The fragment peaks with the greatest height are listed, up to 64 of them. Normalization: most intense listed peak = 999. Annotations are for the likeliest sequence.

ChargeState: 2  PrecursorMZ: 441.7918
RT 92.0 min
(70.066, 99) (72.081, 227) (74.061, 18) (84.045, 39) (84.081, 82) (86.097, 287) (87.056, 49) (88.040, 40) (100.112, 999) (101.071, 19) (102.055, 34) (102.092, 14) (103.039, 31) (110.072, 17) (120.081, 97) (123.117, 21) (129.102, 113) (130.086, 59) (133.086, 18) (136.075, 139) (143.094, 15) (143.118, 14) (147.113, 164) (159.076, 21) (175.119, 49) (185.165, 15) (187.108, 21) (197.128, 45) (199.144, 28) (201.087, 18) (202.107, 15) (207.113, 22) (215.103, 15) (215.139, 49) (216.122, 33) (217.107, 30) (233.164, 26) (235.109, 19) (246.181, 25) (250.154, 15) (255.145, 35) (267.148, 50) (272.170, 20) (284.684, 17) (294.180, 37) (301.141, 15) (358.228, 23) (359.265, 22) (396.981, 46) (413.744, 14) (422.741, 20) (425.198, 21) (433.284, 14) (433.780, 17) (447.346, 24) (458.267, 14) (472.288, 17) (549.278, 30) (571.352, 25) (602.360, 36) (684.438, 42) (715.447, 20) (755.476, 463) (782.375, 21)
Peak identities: 175.119 [y1], 472.288 [y4], 571.352 [y5], 684.438 [y6], 199.144 [b2], 70.066 [P immonium], 72.081 [V immonium], 86.097 [L/I immonium]
Likeliest peptide: VVLVPSIR (prob. 70%)
Measured neutral mass: 881.569 Da

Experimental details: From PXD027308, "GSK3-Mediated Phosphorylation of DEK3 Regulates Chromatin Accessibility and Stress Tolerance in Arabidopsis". Sample organism: Arabidopsis thaliana. Recorded for this sample: material: seedling nuclei; time: 10 days old; genotype: DEK3 T313A-GFP (phospho-null); treatment: GFP immunoprecipitation; extract: anti-GFP pull-down of cross-linked nuclear extract. The proteins were cleaved with trypsin. Spectra from Q Exactive, fragmentation method HCD.